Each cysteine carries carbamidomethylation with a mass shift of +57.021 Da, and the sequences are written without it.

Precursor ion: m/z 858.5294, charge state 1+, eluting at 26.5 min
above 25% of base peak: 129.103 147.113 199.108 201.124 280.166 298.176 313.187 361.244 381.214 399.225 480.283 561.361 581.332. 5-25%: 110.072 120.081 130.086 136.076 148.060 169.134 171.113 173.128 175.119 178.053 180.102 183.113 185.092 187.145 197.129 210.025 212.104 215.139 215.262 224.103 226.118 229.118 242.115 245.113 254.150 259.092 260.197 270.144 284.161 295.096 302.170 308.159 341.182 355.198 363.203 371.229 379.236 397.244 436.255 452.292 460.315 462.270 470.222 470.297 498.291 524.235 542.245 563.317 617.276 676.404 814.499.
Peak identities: 129.103 = y1-H2O; 147.113 = y1; 169.134 = internal PV-CO; 171.113 = a2; 173.128 = internal VT-CO; 183.113 = internal VT-H2O; 187.145 = internal TL-CO; 197.129 = internal PV; 199.108 = b2; 201.124 = internal VT; 215.139 = internal TL; 260.197 = y2; 284.161 = internal TVT-H2O; 298.176 = b3; 302.170 = internal TVT; 361.244 = y3; 371.229 = a4; 381.214 = b4-H2O; 397.244 = internal PVTV; 399.225 = b4; 460.315 = y4; 470.297 = a5; 480.283 = b5-H2O; 498.291 = b5; 561.361 = y5; 581.332 = b6-H2O
Putative peptide: TPVTVTLK (99%)
Modifications: none
Calculated mass: 857.5222 Da
Precursor error: -0.1 ppm
Explained intensity: 58%
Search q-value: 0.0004
Measured neutral mass: 857.522 Da
Order not shown by the fragments: T1-P2

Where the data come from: Species of origin: Mus musculus. The peptides come from proteins digested with trypsin. Mass spectrometer: Q Exactive HF.